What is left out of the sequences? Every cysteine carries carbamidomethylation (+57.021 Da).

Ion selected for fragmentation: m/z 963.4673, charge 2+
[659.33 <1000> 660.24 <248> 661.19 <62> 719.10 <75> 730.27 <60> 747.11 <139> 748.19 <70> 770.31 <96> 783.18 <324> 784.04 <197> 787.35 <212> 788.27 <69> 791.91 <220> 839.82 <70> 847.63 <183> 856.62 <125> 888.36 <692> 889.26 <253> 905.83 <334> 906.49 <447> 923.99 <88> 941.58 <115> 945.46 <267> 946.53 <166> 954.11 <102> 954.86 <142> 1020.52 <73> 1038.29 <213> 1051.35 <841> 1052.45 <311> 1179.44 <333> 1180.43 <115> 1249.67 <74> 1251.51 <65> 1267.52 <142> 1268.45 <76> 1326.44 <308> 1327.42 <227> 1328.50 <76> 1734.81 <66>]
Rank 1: DVEQQFKYTQPNICR [confident]
PTMs: only the fixed ones
Molecular formula: C83H128N24O27S
Mass error: +5.1 ppm
Bonds covered: 9 of 14
Taxon: Homo sapiens
Observed mass: 1924.920 Da
Matched peaks:
659.33,y5
787.35,y6 +Q
888.36,y7 +T
1051.35,y8 +Y
1179.44,y9 +K
1326.44,y10 +F
791.91,y12^2 +QQ
856.62,y13^2 +E
905.83,y14^2 +V
747.11,b6
1038.29,b8 +KY
1267.52,b10 +TQ
770.31,y6-17
730.27,b6-17
1020.52,b8-18
1249.67,b10-18
1734.81,b14-17
954.11,prec-18^2
660.24,y5+i
748.19,b6+i
788.27,y6+i
889.26,y7+i
1052.45,y8+i
1180.43,y9+i
1268.45,b10+i
1327.42,y10+i

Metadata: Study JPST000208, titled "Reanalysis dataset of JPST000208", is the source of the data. The biological source of the sample is Homo sapiens. The digesting enzyme was trypsin. MS used: LTQ Orbitrap Velos. Fragment m/z values are accurate only to about 0.5.